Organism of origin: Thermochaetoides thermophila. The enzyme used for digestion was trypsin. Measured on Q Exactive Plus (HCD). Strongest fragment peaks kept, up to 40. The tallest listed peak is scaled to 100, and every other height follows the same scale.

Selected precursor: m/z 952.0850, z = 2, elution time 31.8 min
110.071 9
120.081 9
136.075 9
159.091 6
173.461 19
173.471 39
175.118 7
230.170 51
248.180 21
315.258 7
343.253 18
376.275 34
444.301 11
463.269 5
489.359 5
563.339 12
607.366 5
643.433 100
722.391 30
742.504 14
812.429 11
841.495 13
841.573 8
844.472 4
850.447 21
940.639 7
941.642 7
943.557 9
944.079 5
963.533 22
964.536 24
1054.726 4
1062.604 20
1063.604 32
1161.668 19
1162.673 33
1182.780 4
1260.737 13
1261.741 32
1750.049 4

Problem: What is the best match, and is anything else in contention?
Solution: [TMT6plex]-LTYDQLVVVPGIK[TMT6plex] - 99%

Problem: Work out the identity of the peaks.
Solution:
y(1) +K[TMT6plex]	376.275
y(2) +I	489.359
y(4) +PG	643.433
y(5) +V	742.504
y(6) +V	841.573
y(7) +V	940.639
b(1) +[TMT6plex]-L	343.253
b(2) +T	444.301
b(3) +Y	607.366
b(4) +D	722.391
b(5) +Q	850.447
b(6) +L	963.533
b(7) +V	1062.604
b(8) +V	1161.668
b(9) +V	1260.737
a(1)	315.258
imm Y	136.075
cleaved tag	230.170
y(7) M+1	941.642
b(6) M+1	964.536

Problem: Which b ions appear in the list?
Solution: b1, b2, b3, b4, b5, b6, b7, b8 and b9.

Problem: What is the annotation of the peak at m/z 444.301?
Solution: The ion at m/z 444.301 is b(2), corresponding to the first 2 residues (LT), charge 1+.